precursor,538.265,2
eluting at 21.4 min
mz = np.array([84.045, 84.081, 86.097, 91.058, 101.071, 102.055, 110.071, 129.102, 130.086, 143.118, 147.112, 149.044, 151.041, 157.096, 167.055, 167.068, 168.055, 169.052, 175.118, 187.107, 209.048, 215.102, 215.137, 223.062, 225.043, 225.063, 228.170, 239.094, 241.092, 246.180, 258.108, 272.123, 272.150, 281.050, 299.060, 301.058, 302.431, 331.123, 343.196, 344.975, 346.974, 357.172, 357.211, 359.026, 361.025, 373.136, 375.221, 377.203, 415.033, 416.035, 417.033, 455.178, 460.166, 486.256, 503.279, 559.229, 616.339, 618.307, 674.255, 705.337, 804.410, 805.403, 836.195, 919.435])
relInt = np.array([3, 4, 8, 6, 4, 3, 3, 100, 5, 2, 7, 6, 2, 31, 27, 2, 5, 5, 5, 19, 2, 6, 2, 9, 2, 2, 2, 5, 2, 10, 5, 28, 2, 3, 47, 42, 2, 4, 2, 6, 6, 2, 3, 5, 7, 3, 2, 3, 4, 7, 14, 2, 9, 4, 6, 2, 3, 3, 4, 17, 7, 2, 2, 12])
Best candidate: GVDVSDQEVK
Estimated confidence: 0.99
Modified residues: none; Monoisotopic mass: 1074.5193 Da; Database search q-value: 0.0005; Neutral mass: 1074.515 Da; Order not fixed by the main ion series: G1-V2
Assigned peaks:
y1	147.112
y2	246.180
y3	375.221
y4	503.279
y5	618.307
y6	705.337
y7	804.410
y8	919.435
b2	157.096
b3	272.123
y1-NH3	130.086
y2-H2O	228.170
y3-H2O	357.211
y4-NH3	486.256
a2	129.102
int. VS	187.107
int. VD	215.102
int. QE	258.108
int. SDQ	331.123
int. QEV	357.172
int. DQE	373.136
int. SDQE	460.166
immonium E-H2O	84.045
immonium K-NH3	84.081
immonium Q	101.071
immonium E	102.055

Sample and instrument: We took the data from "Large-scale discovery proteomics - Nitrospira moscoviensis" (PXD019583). The material is from Nitrospira moscoviensis. Sample conditions: run type: fraction series; strain: M-1; genome: NZ_CP011801.1; material: cells; medium: NOB mineral salts medium with nitrite; setting: membrane bioreactor, steady state; extract: soluble protein fraction, high pH reversed-phase fractionated; fraction: high pH fraction 1. Proteolytic enzyme: trypsin. Analysis was carried out on Q Exactive.